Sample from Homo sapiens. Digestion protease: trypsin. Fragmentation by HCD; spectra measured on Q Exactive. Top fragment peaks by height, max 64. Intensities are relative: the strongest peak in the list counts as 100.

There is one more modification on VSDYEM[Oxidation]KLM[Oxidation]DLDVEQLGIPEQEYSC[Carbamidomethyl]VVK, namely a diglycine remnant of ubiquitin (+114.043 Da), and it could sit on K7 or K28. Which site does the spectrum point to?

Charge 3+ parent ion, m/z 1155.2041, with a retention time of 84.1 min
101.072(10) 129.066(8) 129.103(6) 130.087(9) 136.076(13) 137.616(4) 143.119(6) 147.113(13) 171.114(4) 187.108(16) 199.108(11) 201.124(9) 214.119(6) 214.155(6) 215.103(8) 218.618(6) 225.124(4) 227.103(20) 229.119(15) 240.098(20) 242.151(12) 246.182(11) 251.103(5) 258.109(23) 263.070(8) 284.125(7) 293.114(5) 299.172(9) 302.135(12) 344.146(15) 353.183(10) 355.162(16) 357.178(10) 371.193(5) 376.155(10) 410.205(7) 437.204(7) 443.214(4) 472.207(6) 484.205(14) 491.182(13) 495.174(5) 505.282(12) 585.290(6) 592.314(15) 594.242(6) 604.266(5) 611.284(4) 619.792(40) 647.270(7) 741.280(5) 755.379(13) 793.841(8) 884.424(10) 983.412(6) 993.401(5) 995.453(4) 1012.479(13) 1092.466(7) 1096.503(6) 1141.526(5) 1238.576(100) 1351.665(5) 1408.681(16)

The signal assigned to y10 2+ at 619.792, y10 at 1238.576 and y12 at 1408.681 is compatible with K7 and not with K28. Assigned site K7: VSDYEM[Oxidation]K[GG]LM[Oxidation]DLDVEQLGIPEQEYSC[Carbamidomethyl]VVK.

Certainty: high, 99%
Labelled peaks:
  101.072 immonium Q
  129.103 y1-H2O
  130.087 y1-NH3
  136.076 immonium Y
  143.119 internal-LG-CO
  147.113 y1
  171.114 internal-LG
  187.108 b2
  199.108 internal-PE-CO
  201.124 internal-DL-CO
  214.155 internal-QL-CO
  215.103 internal-DV
  227.103 internal-PE
  229.119 internal-DL
  240.098 internal-EQ-H2O
  242.151 internal-QL
  246.182 y2
  251.103 internal-YS
  258.109 internal-EQ
  263.070 internal-M[Oxidation]D
  284.125 b3-H2O
  293.114 internal-YE
  299.172 internal-QLG
  302.135 b3
  344.146 internal-DLD
  353.183 internal-EQL-H2O
  355.162 internal-PEQ
  357.178 internal-VEQ
  371.193 internal-EQL
  376.155 internal-LM[Oxidation]D
  443.214 internal-DLDV
  472.207 internal-DVEQ
  484.205 internal-PEQE
  491.182 internal-M[Oxidation]DLD
  495.174 internal-SDYE
  505.282 y4
  592.314 y5
  594.242 b5
  611.284 y10-NH3 2+
  619.792 y10 2+
  647.270 internal-PEQEY
  741.280 b6
  755.379 y6
  793.841 b12 2+
  884.424 y7
  983.412 b7
  995.453 y8-NH3
  1012.479 y8
  1096.503 b8
  1141.526 y9
  1238.576 y10
  1351.665 y11
  1408.681 y12